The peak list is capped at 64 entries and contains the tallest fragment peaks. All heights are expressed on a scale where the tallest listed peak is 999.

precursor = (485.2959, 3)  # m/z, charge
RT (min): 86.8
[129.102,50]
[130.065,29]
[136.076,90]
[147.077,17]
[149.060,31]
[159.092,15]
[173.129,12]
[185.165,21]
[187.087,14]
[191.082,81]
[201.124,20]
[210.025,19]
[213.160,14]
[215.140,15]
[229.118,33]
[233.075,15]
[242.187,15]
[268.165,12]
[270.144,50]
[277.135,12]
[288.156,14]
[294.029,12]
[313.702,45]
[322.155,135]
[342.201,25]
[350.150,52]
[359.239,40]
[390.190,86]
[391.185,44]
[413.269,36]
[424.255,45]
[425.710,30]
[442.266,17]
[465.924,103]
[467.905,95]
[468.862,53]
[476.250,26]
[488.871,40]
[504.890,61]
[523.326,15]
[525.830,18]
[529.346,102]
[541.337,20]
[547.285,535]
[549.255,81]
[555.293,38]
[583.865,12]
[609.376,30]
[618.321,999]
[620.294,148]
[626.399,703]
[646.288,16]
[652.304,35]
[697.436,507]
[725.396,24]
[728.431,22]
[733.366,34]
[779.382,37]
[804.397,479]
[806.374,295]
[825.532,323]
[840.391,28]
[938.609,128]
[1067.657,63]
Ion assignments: 359.24 [y3 +IAR]; 529.35 [y5 +GI]; 626.40 [y6 +P]; 313.70 [y6^2]; 697.44 [y7 +A]; 825.53 [y8 +K]; 413.27 [y8^2]; 938.61 [y9 +I]; 1067.66 [y10 +E]; 583.87 [y11^2 +V]; 288.16 [b3 +SSL]; 609.38 [y6-17]; 270.14 [b3-18]; 147.08 [a2]; 268.17 [internal PGI]; 342.20 [internal LVE]; 442.27 [internal EIKA]
Interpretation: SSLVEIKAPGIIAR (99%)
PTMs: none | Formula: C65H116N18O19 | Mass error: -0.4 ppm | Share of listed intensity explained: 34% | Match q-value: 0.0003 | Protein: ATP synthase subunit alpha (atpA, Q96550) | Location: 189-202 | Protein's organism: Chlamydomonas reinhardtii

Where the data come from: Sample organism: Chlamydomonas reinhardtii. The sample: material: isolated lipid droplets; treatment: nitrogen starvation; genotype: wild type. The peptides come from proteins digested with trypsin. Instrument for these spectra: Q Exactive HF.